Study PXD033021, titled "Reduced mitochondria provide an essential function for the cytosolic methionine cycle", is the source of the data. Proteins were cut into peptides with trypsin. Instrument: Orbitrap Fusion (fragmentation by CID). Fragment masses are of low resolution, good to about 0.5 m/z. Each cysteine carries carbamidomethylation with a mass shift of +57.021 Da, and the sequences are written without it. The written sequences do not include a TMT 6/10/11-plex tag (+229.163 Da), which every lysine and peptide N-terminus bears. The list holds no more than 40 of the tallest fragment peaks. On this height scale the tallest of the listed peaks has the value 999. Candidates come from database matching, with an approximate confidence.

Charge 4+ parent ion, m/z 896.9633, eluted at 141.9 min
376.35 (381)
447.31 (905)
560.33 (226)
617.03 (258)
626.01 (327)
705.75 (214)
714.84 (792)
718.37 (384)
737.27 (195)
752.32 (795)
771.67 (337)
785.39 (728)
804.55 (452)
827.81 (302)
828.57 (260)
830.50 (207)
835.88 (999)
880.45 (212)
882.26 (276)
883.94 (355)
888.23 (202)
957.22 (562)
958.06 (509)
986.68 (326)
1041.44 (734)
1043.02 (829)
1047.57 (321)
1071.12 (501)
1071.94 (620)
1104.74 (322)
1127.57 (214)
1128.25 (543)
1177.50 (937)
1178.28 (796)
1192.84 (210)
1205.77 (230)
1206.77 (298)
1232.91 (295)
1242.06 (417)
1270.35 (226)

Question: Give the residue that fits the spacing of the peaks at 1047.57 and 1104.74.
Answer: Here the gap is 57.17, a match for glycine (G) with its residue mass of 57.02.

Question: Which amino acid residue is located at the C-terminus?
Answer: K (lysine).

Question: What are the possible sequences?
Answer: LSHDQDPEVCMGALMGLGLVGAGTNNGTIAK
Confidence: very high

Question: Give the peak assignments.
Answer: {"376.35": "y1", "447.31": "y2", "560.33": "y3", "718.37": "y5", "1047.57": "y8", "1104.74": "y9", "626.01": "b9(2+)", "705.75": "b10(2+)", "771.67": "b11(2+)", "1071.12": "b18(2+)", "1127.57": "b19(2+)", "1177.50": "b20(2+)", "1205.77": "b21(2+)", "617.03": "y11(2+) or b9-H2O(2+)", "1232.91": "y11 or b22-NH3(2+)"}

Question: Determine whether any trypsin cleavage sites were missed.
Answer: No missed cleavages.